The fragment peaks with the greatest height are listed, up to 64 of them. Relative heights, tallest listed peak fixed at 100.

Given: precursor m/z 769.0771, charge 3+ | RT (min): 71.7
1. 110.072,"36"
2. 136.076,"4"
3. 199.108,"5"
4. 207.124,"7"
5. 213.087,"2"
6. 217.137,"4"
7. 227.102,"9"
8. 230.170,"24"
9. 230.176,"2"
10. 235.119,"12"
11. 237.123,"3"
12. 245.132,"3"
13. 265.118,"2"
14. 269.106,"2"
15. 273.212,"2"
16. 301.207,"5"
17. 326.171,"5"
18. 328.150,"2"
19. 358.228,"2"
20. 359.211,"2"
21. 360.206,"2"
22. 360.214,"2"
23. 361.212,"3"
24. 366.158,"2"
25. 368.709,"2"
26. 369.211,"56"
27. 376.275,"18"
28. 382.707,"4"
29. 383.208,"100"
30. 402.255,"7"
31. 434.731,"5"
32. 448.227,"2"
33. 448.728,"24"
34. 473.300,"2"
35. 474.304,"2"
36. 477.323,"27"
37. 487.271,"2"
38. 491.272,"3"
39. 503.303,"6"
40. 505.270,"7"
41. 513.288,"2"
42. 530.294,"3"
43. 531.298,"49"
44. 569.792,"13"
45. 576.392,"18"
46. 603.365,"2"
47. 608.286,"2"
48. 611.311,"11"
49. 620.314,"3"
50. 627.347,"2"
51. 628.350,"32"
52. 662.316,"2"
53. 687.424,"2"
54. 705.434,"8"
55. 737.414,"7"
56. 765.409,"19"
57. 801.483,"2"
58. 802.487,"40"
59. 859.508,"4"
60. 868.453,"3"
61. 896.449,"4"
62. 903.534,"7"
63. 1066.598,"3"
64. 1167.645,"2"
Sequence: [TMT6plex]-ATEPHMLETYTPEVTK[TMT6plex]
Probability: 99%
Monoisotopic mass: 2304.2077 Da | Precursor mass error: +0.8 ppm | Matched intensity: 83% | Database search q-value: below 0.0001 | From protein: Exportin-7 (XPO7, Q9UIA9) | Location: 396-411 | Taxon: Homo sapiens | Measured neutral mass: 2304.209 Da | Residues whose order the peaks leave open: none
Fragment ions: {"b5²⁺": 383.21, "b3": 531.30, "y5": 802.49, "immonium H": 110.07, "b4": 628.35, "y2": 477.32, "b6²⁺": 448.73, "whole tag": 230.17, "b5": 765.41, "y1": 376.28, "y3": 576.39, "b8²⁺": 569.79, "internal PH": 235.12, "b9-H2O²⁺": 611.31, "internal EP": 227.10, "y4": 705.43, "internal PH-CO": 207.12, "b7²⁺": 505.27, "y6": 903.53, "a5": 737.41, "b2": 402.26, "a3": 503.30, "b1": 301.21, "internal TP": 199.11, "internal PEV": 326.17, "immonium Y": 136.08, "b6": 896.45, "internal ML-CO": 217.14, "internal TY-CO": 237.12, "internal ML": 245.13, "y7": 1066.60, "a6": 868.45, "b9²⁺": 620.31, "y8": 1167.65, "b3-H2O": 513.29, "a1": 273.21, "internal TY": 265.12, "internal PHM": 366.16, "internal TEP": 328.15, "internal PHMLE": 608.29, "y4-H2O": 687.42, "internal HM": 269.11}

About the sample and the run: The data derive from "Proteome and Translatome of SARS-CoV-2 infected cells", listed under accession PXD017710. The sample was sourced from Homo sapiens. Recorded for this sample: run type: fraction series; material: cells; fraction: 3. Proteolytic enzyme: trypsin. Measured on Q Exactive HF (HCD).